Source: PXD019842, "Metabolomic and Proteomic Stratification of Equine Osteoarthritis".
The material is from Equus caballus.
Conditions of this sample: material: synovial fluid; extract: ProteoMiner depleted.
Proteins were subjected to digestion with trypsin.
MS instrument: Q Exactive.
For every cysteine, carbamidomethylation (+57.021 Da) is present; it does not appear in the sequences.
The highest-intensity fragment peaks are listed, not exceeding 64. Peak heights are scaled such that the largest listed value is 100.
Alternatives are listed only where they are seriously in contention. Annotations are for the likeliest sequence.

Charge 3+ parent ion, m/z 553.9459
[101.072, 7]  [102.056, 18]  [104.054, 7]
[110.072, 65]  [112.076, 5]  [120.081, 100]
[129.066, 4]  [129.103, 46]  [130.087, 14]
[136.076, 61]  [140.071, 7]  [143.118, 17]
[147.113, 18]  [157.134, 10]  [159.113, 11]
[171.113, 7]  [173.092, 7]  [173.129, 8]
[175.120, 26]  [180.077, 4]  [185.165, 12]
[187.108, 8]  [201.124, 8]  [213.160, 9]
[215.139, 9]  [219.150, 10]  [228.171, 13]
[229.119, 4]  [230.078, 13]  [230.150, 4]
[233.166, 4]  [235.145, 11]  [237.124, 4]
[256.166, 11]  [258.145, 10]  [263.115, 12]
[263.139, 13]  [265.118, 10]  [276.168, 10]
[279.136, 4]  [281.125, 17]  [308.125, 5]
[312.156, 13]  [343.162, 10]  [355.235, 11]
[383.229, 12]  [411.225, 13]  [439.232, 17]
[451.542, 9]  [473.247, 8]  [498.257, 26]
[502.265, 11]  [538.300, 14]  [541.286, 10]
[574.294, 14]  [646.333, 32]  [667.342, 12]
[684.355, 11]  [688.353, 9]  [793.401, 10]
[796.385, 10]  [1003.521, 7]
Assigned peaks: {"immonium E": 102.056, "immonium F": 120.081, "immonium Y": 136.076, "y1": 175.120, "y2": 276.168, "int. NID": 343.162, "y3": 439.232, "y4": 538.300, "b5": 646.333, "y5": 667.342, "b6": 793.401, "y6": 796.385}
Rank 1: FRNIDFAEEVYTR - very high, 99%
Mods: none
Monoisotopic mass: 1658.8053 Da
Mass error: +6.4 ppm
Share of listed intensity explained: 35%
Backbone bonds with an ion: 8 of 12
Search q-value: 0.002
Source protein: Guanine deaminase (GDA, A0A9L0RZV4)
Protein positions: 114-126
Precursor neutral mass: 1658.816 Da
Stretches of unproven order: F1-D5